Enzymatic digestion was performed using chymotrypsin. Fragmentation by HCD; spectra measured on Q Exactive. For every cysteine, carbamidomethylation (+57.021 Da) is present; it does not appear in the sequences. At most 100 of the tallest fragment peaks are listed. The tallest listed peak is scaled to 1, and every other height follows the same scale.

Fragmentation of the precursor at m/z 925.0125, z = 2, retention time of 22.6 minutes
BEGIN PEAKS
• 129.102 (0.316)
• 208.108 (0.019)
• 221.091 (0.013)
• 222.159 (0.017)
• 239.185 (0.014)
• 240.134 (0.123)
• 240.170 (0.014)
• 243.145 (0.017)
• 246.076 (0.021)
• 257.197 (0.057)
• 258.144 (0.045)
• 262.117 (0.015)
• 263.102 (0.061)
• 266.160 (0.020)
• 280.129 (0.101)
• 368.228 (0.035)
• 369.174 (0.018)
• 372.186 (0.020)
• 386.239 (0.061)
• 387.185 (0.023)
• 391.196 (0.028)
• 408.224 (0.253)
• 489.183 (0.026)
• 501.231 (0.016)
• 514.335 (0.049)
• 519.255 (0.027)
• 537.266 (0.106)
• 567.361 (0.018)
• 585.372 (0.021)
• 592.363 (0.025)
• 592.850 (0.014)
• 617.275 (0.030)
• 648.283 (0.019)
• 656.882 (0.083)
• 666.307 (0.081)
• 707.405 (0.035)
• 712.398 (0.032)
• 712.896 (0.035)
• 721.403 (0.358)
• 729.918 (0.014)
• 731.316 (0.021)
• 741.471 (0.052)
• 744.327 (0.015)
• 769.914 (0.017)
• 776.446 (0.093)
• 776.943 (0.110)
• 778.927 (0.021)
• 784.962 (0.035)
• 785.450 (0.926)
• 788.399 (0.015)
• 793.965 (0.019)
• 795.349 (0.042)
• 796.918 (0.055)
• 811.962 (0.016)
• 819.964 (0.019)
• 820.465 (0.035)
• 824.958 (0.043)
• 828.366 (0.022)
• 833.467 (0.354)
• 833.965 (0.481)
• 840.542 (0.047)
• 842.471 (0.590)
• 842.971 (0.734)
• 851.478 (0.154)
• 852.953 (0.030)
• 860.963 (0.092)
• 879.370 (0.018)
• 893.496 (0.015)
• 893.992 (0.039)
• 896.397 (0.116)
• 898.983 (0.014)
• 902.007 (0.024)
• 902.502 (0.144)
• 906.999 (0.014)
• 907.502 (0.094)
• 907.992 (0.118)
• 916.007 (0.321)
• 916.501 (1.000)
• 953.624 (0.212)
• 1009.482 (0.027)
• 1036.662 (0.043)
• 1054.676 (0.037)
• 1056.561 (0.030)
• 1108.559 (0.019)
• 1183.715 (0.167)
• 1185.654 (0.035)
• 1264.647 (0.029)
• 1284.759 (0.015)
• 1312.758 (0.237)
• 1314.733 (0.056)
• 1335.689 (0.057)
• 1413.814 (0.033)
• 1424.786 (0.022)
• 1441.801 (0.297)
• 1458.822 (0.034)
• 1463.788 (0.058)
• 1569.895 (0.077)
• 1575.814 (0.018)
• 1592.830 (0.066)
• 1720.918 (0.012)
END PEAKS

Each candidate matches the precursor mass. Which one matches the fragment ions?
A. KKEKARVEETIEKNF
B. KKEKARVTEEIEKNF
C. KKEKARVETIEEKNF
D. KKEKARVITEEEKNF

Candidate D. Matched b and y ion counts: 25 for A, 25 for B, 28 for C and 32 for D.

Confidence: high, 99%
Annotated peaks:
239.185  b2-H2O
240.134  int KE-H2O
240.170  b2-NH3
243.145  int KN
257.197  b2
258.144  int KE
262.117  y2-H2O
263.102  y2-NH3
280.129  y2
368.228  b3-H2O
369.174  int EEK-H2O
372.186  int EKN
386.239  b3
387.185  int EEK
391.196  y3-NH3
408.224  y3
489.183  int TEEE
501.231  int EEKN
514.335  b4
519.255  y4-H2O
537.266  y4
567.361  b5-H2O
585.372  b5
592.363  b10^2
656.882  b11^2
666.307  y5
712.398  b12-H2O^2
712.896  b12-NH3^2
721.403  b12^2
741.471  b6
776.446  b13-H2O^2
776.943  b13-NH3^2
785.450  b13^2
788.399  y13-NH3^2
795.349  y6
796.918  y13^2
833.467  b14-H2O^2
833.965  b14-NH3^2
840.542  b7
842.471  b14^2
842.971  b14^2 iso1
860.963  y14^2
879.370  y7-NH3
896.397  y7
916.007  p-H2O^2
916.501  p-NH3^2
953.624  b8
1009.482  y8
1036.662  b9-H2O
1054.676  b9
1108.559  y9
1183.715  b10
1264.647  y10
1284.759  a11
1312.758  b11
1335.689  y11
1424.786  b12-NH3
1441.801  b12
1463.788  y12
1569.895  b13
1575.814  y13-NH3
1592.830  y13
1720.918  y14